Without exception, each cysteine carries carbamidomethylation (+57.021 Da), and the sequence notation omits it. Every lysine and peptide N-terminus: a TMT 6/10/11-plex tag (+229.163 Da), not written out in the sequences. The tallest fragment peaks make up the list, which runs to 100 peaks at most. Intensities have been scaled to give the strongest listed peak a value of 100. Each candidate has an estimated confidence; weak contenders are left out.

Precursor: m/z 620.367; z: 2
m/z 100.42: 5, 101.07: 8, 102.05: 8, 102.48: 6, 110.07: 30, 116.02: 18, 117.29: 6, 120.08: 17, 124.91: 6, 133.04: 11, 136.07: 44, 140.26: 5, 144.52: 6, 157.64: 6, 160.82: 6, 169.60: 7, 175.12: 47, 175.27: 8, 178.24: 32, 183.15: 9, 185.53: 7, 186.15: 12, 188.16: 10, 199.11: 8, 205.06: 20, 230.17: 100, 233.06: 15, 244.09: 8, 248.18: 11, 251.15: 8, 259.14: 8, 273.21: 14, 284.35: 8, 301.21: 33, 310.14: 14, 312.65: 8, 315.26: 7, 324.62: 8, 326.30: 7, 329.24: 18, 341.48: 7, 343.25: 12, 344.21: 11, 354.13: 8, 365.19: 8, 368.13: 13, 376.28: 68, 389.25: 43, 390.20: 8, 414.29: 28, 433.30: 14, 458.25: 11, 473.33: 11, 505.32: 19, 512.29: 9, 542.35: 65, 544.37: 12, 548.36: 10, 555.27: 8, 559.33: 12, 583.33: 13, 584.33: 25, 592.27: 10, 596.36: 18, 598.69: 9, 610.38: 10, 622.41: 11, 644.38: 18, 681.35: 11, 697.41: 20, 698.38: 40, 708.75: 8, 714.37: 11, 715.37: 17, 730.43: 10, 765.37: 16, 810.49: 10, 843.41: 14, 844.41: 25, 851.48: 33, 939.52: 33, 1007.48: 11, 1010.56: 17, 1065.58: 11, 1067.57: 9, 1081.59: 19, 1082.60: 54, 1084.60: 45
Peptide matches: {"ALQPPDLTR": 0.98}
Formula: C52[13C]4H95N14[15N]O16 | Theoretical neutral mass: 1238.7186 Da | Matched intensity: 32% | Cleavages seen: 5 of 8 | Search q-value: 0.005 | Source protein: HscB mitochondrial iron-sulfur cluster cochaperone (HSCB, A0ABI8AIU2) | Position in protein: 63-71 | Taxon: Felis catus
Peak annotations: {"230.17": "cleaved tag", "542.35": "b3", "175.12": "y1", "389.25": "y3", "698.38": "y6", "939.52": "y8", "851.48": "b6", "301.21": "b1", "414.29": "b2", "310.14": "int PPD", "273.21": "a1", "681.35": "y6-NH3", "259.14": "y2-NH3", "101.07": "imm(Q)"}

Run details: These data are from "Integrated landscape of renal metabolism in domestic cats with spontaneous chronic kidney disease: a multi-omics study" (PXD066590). The biological source of the sample is Felis catus. Recorded for this sample: material: kidney cortex. The digestion used trypsin. Acquired on Orbitrap Fusion Lumos.